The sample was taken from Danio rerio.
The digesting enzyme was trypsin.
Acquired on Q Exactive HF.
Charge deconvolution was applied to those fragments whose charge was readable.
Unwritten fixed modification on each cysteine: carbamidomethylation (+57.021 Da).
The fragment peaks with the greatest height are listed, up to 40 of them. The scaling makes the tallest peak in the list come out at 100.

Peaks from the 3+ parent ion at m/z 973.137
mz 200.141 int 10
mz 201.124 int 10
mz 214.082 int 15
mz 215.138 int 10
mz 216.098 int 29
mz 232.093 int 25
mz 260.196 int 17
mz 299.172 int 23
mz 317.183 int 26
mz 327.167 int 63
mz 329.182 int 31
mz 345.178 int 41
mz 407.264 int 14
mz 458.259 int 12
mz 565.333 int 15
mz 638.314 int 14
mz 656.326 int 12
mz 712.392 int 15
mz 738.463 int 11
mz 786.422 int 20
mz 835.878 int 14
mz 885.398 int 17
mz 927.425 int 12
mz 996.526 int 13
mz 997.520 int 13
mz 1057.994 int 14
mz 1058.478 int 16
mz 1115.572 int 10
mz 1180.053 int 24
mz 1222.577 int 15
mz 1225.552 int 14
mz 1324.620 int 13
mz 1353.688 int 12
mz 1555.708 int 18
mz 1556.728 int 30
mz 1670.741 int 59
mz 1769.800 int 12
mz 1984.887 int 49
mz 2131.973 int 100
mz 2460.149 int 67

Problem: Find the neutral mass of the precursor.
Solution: Multiplying (m/z − 1.00728) by 3 gives a neutral mass of 2916.389 Da.

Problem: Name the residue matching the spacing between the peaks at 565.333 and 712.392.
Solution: Delta = 147.059; match: phenylalanine (F) (residue mass 147.068).

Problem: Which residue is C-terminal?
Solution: Lysine, K.

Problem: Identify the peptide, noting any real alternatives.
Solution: SGSIITNIFNTVDSDNQDHFFSAFLK [0.99]

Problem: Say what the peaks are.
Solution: y2 = 260.196 | y3 = 407.264 | y5 = 565.333 | y6 = 712.392 | y8 = 996.526 | y13 = 1555.708 | y14 = 1670.741 | y14(2+) = 835.878 | y15 = 1769.800 | y15(2+) = 885.398 | y17 = 1984.887 | y18 = 2131.973 | y20(2+) = 1180.053 | y21 = 2460.149 | b3 = 232.093 | b4 = 345.178 | b5 = 458.259 | b8 = 786.422 | y10-17 = 1222.577 | y16-17(2+) = 927.425 | y18-17(2+) = 1057.994 | b3-18 = 214.082 | b4-18 = 327.167 | b7-17 = 656.326 | a4 = 317.183 | internal-SI = 201.124 | internal-IT = 215.138 | internal-TN = 216.098 | internal-ITN = 329.182